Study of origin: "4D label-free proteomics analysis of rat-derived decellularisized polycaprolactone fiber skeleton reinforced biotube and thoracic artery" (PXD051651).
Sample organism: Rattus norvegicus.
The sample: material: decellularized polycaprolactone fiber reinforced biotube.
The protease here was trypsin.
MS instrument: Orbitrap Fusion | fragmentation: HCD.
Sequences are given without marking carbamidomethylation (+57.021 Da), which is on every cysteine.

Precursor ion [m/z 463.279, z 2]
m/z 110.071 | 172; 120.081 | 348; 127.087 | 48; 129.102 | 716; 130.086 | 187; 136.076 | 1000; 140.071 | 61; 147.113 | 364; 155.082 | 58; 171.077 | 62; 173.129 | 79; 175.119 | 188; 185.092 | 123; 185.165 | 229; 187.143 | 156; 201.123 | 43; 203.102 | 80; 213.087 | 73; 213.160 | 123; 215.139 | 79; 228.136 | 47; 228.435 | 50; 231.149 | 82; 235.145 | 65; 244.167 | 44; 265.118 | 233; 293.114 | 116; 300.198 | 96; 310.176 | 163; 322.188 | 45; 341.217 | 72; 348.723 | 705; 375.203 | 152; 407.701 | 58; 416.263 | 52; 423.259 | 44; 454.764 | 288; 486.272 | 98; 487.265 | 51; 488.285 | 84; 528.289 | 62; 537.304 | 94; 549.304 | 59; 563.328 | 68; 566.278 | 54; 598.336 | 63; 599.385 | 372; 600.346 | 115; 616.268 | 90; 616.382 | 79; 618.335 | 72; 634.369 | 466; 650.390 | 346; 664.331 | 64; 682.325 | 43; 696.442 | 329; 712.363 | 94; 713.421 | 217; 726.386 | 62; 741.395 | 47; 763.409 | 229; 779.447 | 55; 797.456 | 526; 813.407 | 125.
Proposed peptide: KFLNLYK
Certainty: very high
Modified residues: none
Monoisotopic mass: 924.5433 Da
Intensity explained: 44%
Backbone bonds with an ion: 6 of 6
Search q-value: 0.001
Protein: Eosinophil peroxidase (Epx, D3ZSY4)
Precursor neutral mass: 924.543 Da
Annotation: y(1) at 147.113, y(2) at 310.176, y(3) at 423.259, y(4) at 537.304, y(5) at 650.390, y(6) at 797.456, b(5) at 616.382, b(6) at 779.447, y(1)-H2O at 129.102, y(1)-NH3 at 130.086, b(4)-NH3 at 486.272, precursor-NH3(2+) at 454.764, int LNL at 341.217, int FLN at 375.203, int FLNL at 488.285, imm(F) at 120.081, imm(Y) at 136.076